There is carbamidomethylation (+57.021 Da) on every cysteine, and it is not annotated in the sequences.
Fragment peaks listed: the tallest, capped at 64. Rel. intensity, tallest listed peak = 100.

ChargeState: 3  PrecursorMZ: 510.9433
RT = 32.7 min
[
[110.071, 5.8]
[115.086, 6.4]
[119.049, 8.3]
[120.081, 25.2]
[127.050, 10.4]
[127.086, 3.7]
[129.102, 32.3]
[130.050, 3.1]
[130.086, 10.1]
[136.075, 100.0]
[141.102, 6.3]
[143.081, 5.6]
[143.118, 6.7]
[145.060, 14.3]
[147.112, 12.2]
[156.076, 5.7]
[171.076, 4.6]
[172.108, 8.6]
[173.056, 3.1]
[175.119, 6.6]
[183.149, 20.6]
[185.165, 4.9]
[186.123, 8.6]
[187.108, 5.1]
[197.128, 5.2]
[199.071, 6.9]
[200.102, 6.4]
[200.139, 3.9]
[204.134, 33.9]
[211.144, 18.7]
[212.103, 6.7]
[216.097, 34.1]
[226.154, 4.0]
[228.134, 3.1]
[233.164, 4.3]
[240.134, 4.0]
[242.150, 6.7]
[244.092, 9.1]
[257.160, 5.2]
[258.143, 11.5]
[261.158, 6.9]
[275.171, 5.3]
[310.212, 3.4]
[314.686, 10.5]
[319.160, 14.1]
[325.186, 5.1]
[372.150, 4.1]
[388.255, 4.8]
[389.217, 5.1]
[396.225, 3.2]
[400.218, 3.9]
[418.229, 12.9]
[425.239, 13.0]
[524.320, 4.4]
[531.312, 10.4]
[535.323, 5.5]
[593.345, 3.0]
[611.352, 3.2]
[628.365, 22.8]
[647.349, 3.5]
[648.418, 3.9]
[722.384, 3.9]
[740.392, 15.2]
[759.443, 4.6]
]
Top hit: KPNLASEYPLVDGK, probability 0.99
PTMs: none; Formula: C69H111N17O22; Theoretical neutral mass: 1529.8090 Da; Precursor error: -0.6 ppm; Explained intensity: 62%; Cleavages seen: 10 of 13; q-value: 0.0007; Measured neutral mass: 1529.808 Da; Peptide ends: one end was not made by the enzyme; Order taken from the database: K1-P2, N3-A5
Ions assigned:
136.075 imm(Y)
204.134 y2
129.102 y1-H2O
628.365 y6
183.149 int. PL-CO
211.144 int. PL
740.392 b7
145.060 int. DG-CO
319.160 y3
425.239 int. PLVD
418.229 y4
147.112 y1
314.686 y6^2
531.312 y5
130.086 y1-NH3
186.123 y2-H2O
212.103 int. PN
187.108 y2-NH3
325.186 int. PNL
524.320 b5
226.154 b2
400.218 y4-H2O
200.139 int. NL-CO
722.384 b7-H2O
310.212 int. PLV
611.352 b6
396.225 int. PNLA
228.134 int. NL
173.056 int. DG
593.345 b6-H2O

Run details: Sample details: genotype: wild type. The protein sample was treated with trypsin for digestion. Fragmented using HCD.